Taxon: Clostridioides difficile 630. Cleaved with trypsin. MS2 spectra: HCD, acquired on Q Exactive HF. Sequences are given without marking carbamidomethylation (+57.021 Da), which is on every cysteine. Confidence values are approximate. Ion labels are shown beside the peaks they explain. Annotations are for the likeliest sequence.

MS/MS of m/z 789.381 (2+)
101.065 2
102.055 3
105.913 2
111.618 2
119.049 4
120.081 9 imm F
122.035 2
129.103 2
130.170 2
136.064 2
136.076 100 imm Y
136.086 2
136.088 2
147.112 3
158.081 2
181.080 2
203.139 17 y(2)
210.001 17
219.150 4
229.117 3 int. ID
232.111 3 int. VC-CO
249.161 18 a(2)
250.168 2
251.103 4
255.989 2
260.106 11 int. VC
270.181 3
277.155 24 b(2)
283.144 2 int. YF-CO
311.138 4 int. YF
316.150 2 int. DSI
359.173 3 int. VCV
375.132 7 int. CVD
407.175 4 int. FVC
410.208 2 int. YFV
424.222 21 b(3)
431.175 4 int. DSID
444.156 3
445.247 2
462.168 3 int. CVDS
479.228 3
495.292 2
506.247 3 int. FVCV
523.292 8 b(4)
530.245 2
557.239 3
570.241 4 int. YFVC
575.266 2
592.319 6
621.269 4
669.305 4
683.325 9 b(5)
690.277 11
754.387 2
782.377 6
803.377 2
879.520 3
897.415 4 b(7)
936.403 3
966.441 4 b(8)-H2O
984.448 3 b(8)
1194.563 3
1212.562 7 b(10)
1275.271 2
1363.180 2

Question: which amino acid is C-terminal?
A, that is, alanine.

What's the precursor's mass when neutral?
First m/z − 1.00728, then × 2: 1576.747 Da.

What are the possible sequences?
IYFVCVDSIDYIA
Estimated confidence: confident
Alternatives: none

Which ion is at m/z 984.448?
At m/z 984.448 the ion is b(8), which denotes the first 8 residues (IYFVCVDS), charge 1+.

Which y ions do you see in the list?
y2.

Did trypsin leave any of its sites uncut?
None.